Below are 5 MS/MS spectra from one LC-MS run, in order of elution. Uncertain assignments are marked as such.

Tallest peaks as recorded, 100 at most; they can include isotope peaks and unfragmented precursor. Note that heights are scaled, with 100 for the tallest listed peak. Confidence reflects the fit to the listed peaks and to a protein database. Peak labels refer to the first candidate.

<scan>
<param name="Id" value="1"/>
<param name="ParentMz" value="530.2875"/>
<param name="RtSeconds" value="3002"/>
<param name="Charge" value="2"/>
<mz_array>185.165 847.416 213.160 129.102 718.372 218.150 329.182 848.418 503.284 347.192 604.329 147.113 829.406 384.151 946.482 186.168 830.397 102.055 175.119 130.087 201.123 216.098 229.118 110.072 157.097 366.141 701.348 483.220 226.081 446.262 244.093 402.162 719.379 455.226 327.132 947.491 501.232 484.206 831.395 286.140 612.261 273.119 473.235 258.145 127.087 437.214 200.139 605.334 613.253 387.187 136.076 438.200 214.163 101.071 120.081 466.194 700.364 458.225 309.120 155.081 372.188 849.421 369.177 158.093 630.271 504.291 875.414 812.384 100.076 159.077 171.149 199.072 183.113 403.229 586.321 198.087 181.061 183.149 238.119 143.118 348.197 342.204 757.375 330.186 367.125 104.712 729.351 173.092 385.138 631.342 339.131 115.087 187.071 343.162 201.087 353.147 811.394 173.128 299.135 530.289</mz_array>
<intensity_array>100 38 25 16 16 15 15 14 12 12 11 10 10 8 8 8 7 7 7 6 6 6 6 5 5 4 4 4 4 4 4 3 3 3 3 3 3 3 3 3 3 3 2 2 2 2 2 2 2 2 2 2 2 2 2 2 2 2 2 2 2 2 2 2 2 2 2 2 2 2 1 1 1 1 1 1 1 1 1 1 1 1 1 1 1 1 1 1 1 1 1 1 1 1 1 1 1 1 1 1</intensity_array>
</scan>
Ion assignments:
y1 +K: 147.113
y2 +A: 218.150
y3 +E: 347.192
y4 +V: 446.262
y5 +G: 503.284
y6 +T: 604.329
y7 +N: 718.372
y8 +E: 847.416
y9 +V: 946.482
b2 +LV: 213.160
b3 +E: 342.204
y1-H2O: 129.102
y1-NH3: 130.087
y2-H2O: 200.139
y2-NH3: 201.123
y3-H2O: 329.182
y6-H2O: 586.321
y7-H2O: 700.364
y7-NH3: 701.348
y8-H2O: 829.406
a2: 185.165
precursor 2+: 530.289
GV internal: 157.097
TG internal: 159.077
EA-CO internal: 173.092
NT-H2O internal: 198.087
EA internal: 201.087
NT internal: 216.098
EN-H2O internal: 226.081
VE internal: 229.118
EN internal: 244.093
TGV internal: 258.145
NTG internal: 273.119
GVE internal: 286.140
VEN internal: 343.162
NTGV internal: 372.188
TGVE internal: 387.187
ENTG internal: 402.162
imm(E): 102.055
a2 isotope: 186.168
b2 isotope: 214.163
y3-H2O isotope: 330.186
y3 isotope: 348.197
y5 isotope: 504.291
y6 isotope: 605.334
y7 isotope: 719.379
y8 isotope: 848.418
y8 2nd isotope: 849.421
y9 isotope: 947.491
Proposed sequence: LVENTGVEAK
P(correct): 0.99
Next best: none

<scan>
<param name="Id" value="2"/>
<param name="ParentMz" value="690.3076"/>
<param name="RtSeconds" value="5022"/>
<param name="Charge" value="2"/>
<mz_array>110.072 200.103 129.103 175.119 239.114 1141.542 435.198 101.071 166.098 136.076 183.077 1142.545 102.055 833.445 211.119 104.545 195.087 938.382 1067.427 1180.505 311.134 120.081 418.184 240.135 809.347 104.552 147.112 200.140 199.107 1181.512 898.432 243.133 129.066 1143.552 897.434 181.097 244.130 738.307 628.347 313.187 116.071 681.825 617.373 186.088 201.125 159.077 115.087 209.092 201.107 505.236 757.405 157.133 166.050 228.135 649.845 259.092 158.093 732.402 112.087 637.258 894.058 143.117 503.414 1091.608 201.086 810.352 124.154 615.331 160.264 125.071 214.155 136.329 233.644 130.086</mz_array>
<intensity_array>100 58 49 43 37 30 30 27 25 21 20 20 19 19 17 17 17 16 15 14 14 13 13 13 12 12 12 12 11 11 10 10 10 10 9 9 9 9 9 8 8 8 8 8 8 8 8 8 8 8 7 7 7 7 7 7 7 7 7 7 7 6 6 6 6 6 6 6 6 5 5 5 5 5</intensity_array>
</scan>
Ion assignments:
y1 +R: 175.119
y3 +YD(-h2o): 435.198
y5 +SD: 637.258
y6 +T: 738.307
y7 +A: 809.347
y8 +E: 938.382
y9 +E: 1067.427
y10 +I: 1180.505
b2 +AQ: 200.103
b3 +I: 313.187
y1-NH3: 158.093
b2-NH3: 183.077
imm(Q): 101.071
imm(E): 102.055
imm(R-NH3): 112.087
imm(Y): 136.076
b2 isotope: 201.107
y7 isotope: 810.352
y10 isotope: 1181.512
Proposed sequence: AQIEEATSDYD(-h2o)R
P(correct): 0.85
Next best: something else, 0.15

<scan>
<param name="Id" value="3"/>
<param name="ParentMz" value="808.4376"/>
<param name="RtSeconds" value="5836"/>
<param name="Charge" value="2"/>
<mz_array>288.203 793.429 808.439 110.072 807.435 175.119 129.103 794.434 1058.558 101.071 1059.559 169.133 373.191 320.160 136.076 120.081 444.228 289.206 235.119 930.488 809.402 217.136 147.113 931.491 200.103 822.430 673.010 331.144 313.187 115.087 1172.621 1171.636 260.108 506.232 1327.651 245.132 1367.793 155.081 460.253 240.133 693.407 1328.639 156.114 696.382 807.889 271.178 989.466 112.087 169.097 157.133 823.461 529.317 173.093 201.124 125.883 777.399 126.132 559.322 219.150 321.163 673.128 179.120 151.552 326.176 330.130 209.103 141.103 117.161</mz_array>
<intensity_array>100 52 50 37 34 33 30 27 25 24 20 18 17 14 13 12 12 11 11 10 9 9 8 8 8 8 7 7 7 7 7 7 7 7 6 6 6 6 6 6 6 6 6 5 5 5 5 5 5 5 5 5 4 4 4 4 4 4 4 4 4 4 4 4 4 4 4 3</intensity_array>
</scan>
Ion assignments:
y1 +R: 175.119
y2 +I: 288.203
y4 +GD: 460.253
y5 +V: 559.322
y6 +H: 696.382
y7 +P: 793.429
y8 +H: 930.488
y10 +GA: 1058.558
y11 +L: 1171.636
b2 +LM: 245.132
b3 +Q: 373.191
b4 +A: 444.228
b8: 822.430
b13: 1327.651
y2-NH3: 271.178
a2: 217.136
a8: 794.434
QA internal: 200.103
AH internal: 209.103
HP internal: 235.119
MQ internal: 260.108
QAL internal: 313.187
MQA internal: 331.144
PHVGD internal: 506.232
imm(Q): 101.071
imm(H): 110.072
imm(R-NH3): 112.087
y2 isotope: 289.206
y8 isotope: 931.491
y10 isotope: 1059.559
Proposed sequence: LMQALGAHPHVGDIR selected as M+1
P(correct): 0.90
Next best: none

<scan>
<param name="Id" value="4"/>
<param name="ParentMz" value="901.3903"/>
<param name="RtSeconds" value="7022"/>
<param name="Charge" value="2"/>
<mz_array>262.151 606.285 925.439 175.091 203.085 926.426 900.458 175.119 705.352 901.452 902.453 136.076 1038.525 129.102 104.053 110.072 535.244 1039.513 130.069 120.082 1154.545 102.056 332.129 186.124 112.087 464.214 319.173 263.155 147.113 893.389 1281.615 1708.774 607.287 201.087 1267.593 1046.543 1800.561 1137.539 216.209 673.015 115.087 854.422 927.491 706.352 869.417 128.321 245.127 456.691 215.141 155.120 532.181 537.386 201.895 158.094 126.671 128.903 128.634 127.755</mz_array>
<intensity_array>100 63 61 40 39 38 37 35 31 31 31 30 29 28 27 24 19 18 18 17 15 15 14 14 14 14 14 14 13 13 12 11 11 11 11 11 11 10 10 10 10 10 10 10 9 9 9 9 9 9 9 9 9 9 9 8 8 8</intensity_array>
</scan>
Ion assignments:
y1 +R: 175.119
y2 +S: 262.151
y4 +SD: 464.214
y5 +A: 535.244
y6 +A: 606.285
y7 +V: 705.352
y9 +GY: 925.439
y10 +L: 1038.525
y12 +ND: 1267.593
b2 +MA: 203.085
b3 +E: 332.129
y1-NH3: 158.094
y2-NH3: 245.127
a2: 175.091
AE internal: 201.087
imm(E): 102.056
imm(M): 104.053
imm(R-NH3): 112.087
imm(Y): 136.076
y2 isotope: 263.155
y6 isotope: 607.287
y7 isotope: 706.352
Proposed sequence: MAESDNDLGYVAASDSR selected as M+1
P(correct): 0.99
Next best: none

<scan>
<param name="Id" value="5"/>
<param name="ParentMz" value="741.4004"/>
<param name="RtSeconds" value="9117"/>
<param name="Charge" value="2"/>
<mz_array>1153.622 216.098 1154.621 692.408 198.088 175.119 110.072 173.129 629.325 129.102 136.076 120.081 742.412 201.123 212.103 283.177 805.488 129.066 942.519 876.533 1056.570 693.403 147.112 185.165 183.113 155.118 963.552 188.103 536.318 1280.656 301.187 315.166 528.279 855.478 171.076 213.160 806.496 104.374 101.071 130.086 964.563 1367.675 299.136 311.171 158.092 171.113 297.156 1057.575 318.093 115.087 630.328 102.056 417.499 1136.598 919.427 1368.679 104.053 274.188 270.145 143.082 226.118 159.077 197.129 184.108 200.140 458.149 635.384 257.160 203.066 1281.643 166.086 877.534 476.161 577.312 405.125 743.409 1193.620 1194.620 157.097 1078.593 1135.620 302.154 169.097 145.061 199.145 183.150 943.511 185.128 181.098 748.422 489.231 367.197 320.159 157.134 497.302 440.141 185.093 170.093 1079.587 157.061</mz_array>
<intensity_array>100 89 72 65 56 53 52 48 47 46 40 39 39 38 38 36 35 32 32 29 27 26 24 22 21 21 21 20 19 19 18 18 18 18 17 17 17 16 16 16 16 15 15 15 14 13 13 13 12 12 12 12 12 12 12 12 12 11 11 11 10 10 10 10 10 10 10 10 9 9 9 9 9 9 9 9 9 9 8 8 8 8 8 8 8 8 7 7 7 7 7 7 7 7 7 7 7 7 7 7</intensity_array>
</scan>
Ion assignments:
y1 +K: 147.112
y5: 528.279
y6 +T: 629.325
y9 +SLL: 942.519
y10 +N: 1056.570
y11 +P: 1153.622
y11 2+: 577.312
b2 +AG: 129.066
b3 +S: 216.098
y1-H2O: 129.102
y1-NH3: 130.086
y11-H2O: 1135.620
y11-NH3: 1136.598
b3-H2O: 198.088
b4-H2O: 311.171
a2: 101.071
a3: 188.103
NSL-H2O internal: 297.156
PNS internal: 299.136
NSL internal: 315.166
y6 isotope: 630.328
y10 isotope: 1057.575
y11 isotope: 1154.621
Proposed sequence: AGSLPNSLLTQD(-h2o)GVK
P(correct): 0.80
Next best: something else, 0.20

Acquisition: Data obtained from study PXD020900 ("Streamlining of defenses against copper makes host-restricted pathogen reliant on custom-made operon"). Origin (species): Bordetella bronchiseptica. Experimental condition: material: cells; medium: Stainer-Scholte medium. The proteins underwent trypsin digestion. What were the spectra measured on? Q Exactive.